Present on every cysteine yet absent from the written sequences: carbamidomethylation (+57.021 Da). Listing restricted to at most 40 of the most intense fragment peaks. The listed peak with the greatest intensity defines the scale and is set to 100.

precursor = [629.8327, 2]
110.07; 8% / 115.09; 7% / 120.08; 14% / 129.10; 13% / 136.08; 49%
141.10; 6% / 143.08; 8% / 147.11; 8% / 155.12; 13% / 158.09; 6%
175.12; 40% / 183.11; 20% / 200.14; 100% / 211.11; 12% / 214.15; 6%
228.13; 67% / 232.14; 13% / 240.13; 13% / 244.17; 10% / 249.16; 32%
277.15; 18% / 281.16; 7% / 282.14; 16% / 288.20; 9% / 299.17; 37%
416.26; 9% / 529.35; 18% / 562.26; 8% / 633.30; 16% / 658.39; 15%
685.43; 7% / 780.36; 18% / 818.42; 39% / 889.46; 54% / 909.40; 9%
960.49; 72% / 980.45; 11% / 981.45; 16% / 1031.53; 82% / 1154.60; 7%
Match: NLAAACEIQLR 99%
Mods: only the fixed ones
Formula: C52H91N17O17S
Precursor error: +0.7 ppm
Cleavages seen: 9 of 10
Precursor neutral mass: 1257.651 Da
Order taken from the database: N1-L2
Fragment matches:
- y1, 175.12
- y2, 288.20
- y3, 416.26
- y4, 529.35
- y5, 658.39
- y6, 818.42
- y7, 889.46
- y8, 960.49
- y9, 1031.53
- b2, 228.13
- b3, 299.17
- y1-17, 158.09
- b2-17, 211.11
- b3-18, 281.16
- b3-17, 282.14
- a2, 200.14
- internal-AA-28, 115.09
- internal-AA, 143.08

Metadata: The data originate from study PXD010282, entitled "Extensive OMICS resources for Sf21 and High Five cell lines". Species listed for the study: Spodoptera frugiperda and Trichoplusia ni. Sample details: strain: Sf21; material: cells; extract: tryptic peptides, high pH reversed-phase prefractionated; method: MaxQuant Andromeda peak list, HCD FTMS. Digestion enzyme: trypsin. These are deconvoluted peaks, so an ion of higher charge, the precursor included, can appear at its 1+ m/z.